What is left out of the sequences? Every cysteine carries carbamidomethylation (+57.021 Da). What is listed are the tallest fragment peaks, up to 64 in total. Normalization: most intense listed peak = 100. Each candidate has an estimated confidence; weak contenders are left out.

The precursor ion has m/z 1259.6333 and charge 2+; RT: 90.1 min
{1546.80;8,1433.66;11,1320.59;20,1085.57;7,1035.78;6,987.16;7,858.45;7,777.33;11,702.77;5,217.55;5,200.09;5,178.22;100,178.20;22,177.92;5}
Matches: {"ELSGTIK(+114.04)EILGTAQSVGCNVDGR": "tentative, 60%"}
Precursor neutral mass: 2517.252 Da
Annotation: {"y7+": 777.33, "b9+": 1085.57, "y13+": 1320.59, "y14+": 1433.66}

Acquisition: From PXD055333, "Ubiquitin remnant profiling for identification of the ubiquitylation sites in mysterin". Taxonomy: Homo sapiens. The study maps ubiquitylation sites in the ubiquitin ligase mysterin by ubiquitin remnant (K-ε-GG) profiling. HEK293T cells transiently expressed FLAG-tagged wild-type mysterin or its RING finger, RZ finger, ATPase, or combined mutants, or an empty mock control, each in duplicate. Recorded for this sample: strain: HEK293T; material: cells; genotype: mysterin RING finger mutant (H4014N) overexpression; extract: K-ε-GG ubiquitin remnant peptide enrichment. The protease here was trypsin. Peptides were fragmented with HCD and the spectra were recorded on Orbitrap Fusion Lumos.